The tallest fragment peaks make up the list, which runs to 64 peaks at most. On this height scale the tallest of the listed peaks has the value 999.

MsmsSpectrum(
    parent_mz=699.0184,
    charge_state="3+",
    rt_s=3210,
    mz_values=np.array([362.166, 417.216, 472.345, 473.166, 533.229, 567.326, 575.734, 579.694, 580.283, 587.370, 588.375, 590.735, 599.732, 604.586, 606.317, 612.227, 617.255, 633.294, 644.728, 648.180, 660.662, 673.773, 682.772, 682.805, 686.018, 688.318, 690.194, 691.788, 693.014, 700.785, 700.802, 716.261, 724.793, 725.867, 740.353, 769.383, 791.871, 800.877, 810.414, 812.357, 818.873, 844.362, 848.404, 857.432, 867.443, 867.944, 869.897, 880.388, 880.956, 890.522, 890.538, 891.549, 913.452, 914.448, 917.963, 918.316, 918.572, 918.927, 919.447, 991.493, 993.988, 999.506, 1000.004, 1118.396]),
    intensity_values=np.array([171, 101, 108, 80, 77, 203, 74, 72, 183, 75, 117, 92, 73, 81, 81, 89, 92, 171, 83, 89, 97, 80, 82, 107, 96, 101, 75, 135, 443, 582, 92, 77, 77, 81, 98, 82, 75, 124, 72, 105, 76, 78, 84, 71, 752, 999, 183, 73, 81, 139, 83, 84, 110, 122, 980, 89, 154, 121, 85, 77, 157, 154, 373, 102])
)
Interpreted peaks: [(472.345, "y_4"), (587.370, "y_5"), (890.522, "y_8"), (567.326, "y_10^2"), (725.867, "y_13^2"), (769.383, "y_14^2"), (867.443, "y_16^2"), (917.963, "y_17^2"), (999.506, "y_18^2"), (362.166, "b_3"), (812.357, "b_15^2"), (693.014, "p-H2O^3"), (867.944, "y_16^2+i")]
Possible sequences:
1. PYTPVSSDDDKGFVDLVIK, probability 0.99
Mods: none; Explained intensity: 43%; Bonds covered: 9 of 18; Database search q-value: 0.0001; Observed mass: 2094.033 Da; Stretches of unproven order: P4-V5, S7-D9, D10-K11, G12-V14, L16-K19

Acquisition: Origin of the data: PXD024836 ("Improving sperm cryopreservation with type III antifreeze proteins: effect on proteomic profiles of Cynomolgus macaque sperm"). Protease for the digest: trypsin. The experiment used timsTOF Pro as its mass spectrometer.